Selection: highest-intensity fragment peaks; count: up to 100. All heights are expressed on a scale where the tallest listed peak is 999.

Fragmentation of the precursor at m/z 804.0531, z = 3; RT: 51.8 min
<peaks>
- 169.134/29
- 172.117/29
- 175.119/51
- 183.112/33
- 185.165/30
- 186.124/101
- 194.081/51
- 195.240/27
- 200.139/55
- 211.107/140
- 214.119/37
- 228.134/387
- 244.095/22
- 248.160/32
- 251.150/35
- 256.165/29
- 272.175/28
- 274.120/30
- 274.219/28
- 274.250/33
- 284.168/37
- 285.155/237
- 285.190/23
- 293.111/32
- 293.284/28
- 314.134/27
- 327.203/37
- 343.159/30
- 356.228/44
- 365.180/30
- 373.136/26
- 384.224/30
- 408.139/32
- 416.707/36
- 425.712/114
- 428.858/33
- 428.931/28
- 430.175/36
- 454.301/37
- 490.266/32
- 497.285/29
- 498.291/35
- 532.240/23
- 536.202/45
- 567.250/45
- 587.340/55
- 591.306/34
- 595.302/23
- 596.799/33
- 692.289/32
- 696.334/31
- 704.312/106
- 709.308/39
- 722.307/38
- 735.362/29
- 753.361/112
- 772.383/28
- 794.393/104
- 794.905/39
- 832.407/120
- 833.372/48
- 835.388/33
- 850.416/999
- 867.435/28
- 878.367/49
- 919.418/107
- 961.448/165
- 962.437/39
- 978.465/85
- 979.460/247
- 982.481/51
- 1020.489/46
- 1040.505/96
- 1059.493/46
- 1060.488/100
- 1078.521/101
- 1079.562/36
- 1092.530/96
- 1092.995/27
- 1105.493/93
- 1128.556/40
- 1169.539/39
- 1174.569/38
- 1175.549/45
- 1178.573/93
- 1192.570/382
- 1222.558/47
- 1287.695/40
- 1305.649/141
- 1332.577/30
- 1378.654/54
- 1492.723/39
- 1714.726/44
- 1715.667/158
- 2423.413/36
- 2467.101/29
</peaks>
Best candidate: VQGVYEDQWINVEPGTSSHHK, 99%
Explained intensity: 61%
Backbone bonds with an ion: 13 of 20
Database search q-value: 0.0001
Order not shown by the fragments: V1-Q2, Y5-Q8, S17-H19, H20-K21
Annotation:
- 284.17: y2
- 595.30: y5
- 696.33: y6
- 753.36: y7
- 850.42: y8
- 425.71: y8^2
- 979.46: y9
- 1078.52: y10
- 1192.57: y11
- 1305.65: y12
- 228.13: b2
- 285.16: b3
- 384.22: b4
- 919.42: b8
- 1105.49: b9
- 735.36: y7-H2O
- 832.41: y8-H2O
- 416.71: y8-H2O^2
- 961.45: y9-H2O
- 962.44: y9-NH3
- 1174.57: y11-H2O
- 1175.55: y11-NH3
- 211.11: b2-NH3
- 200.14: a2
- 356.23: a4
- 186.12: internal NV-CO
- 214.12: internal NV
- 293.11: internal YE
- 327.20: internal INV
- 343.16: internal NVE
- 373.14: internal EDQ
- 408.14: internal YED
- 430.18: internal DQW
- 536.20: internal YEDQ
- 567.25: internal PGTSSH

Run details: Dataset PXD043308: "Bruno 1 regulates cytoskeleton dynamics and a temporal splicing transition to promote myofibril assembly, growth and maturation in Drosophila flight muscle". organism=Drosophila melanogaster. Enzymatic digestion was performed using trypsin. Instrument and fragmentation method: Q Exactive HF, HCD.